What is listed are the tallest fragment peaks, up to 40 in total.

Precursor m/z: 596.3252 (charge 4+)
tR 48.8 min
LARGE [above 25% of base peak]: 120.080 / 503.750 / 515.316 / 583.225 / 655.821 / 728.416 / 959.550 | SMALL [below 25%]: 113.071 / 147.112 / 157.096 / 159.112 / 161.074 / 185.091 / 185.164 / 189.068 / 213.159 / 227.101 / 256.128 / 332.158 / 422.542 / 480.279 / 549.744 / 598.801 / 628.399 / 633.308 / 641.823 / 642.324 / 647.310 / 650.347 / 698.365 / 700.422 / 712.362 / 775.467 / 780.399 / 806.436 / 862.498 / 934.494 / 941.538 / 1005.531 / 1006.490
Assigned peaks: [(147.112, "y1"), (515.316, "y5"), (628.399, "y6"), (775.467, "y7"), (862.498, "y8"), (959.550, "y9"), (480.279, "y9(2+)"), (213.159, "b2"), (728.416, "b6"), (598.801, "b10(2+)"), (655.821, "b11(2+)"), (712.362, "b12(2+)"), (941.538, "y9-H2O"), (647.310, "b11-NH3(2+)"), (185.164, "a2"), (700.422, "a6"), (157.096, "internal-PS-CO"), (185.091, "internal-PS"), (256.128, "internal-PAS"), (332.158, "internal-PSF"), (583.225, "internal-PPC[Carbamidomethyl]NN"), (120.080, "immonium F")]
Best match: VILHQHPPC[Carbamidomethyl]NNIPSFLPASLK (high, 99%)
Theoretical neutral mass: 2381.2678 Da
Precursor error: +1.6 ppm
Intensity explained: 66%
Order not shown by the fragments: V1-I2, L3-H6, P7-N10, P17-L20

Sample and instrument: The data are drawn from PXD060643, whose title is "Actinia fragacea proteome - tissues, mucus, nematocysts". The sample was obtained from Actinia fragacea. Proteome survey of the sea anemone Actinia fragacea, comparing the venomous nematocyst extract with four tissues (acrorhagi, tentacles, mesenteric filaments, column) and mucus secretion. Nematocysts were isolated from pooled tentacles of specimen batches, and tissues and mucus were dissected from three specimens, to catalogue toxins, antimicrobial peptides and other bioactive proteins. Conditions of this sample: extract: SDT buffer protein extract, trypsin digest. For digestion, trypsin was used. Acquisition instrument: Q Exactive HF.